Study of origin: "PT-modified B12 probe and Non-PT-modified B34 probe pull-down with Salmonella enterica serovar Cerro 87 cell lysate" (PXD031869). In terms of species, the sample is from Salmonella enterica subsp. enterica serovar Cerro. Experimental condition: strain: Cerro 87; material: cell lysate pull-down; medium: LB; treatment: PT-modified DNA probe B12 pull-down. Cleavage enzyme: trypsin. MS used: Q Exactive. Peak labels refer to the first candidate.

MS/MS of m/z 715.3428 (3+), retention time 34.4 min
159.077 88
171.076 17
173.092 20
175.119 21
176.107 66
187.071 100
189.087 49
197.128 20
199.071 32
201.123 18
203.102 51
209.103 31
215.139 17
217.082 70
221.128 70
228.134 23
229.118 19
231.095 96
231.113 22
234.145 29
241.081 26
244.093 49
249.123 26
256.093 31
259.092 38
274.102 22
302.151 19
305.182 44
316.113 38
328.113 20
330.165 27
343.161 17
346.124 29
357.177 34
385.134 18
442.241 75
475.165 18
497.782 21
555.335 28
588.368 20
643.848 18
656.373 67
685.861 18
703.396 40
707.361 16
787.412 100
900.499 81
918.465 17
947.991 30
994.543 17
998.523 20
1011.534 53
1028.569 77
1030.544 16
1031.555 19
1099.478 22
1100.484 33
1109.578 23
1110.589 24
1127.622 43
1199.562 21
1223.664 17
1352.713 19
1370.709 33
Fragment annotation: 234.145 (y2 +SK); 305.182 (y3 +A); 442.241 (y4 +H); 656.373 (y6 +TL); 787.412 (y7 +M); 900.499 (y8 +L); 1127.622 (y10 +VQ); 1370.709 (y12 +DQ); 685.861 (y12^2); 187.071 (b2 +GE); 274.102 (b3 +S); 1011.534 (y9-17); 1110.589 (y10-17); 256.093 (b3-18); 385.134 (b4-18); 159.077 (a2); 189.087 (ES-28 internal); 197.128 (TL-18 internal); 199.071 (ES-18 internal); 201.123 (LD-28 internal); 209.103 (HA internal); 215.139 (TL internal); 217.082 (ES internal); 228.134 (QV internal); 229.118 (LD internal); 241.081 (EE-18 internal); 244.093 (DQ internal); 259.092 (EE internal); 328.113 (ESE-18 internal); 343.161 (DQV internal); 346.124 (ESE internal); 357.177 (LDQ internal); 475.165 (ESEE internal)
Best candidate: GESEEELDQVQLMTLHASK (0.99)
Modified residues: none
Chemical formula: C89H146N24O35S
Precursor error: -1.7 ppm
Intensity explained: 59%
Cleavages seen: 10 of 18
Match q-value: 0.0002
Precursor neutral mass: 2143.007 Da
Stretches of unproven order: G1-E2, E4-L7, D8-Q9, V10-Q11, T14-L15, S18-K19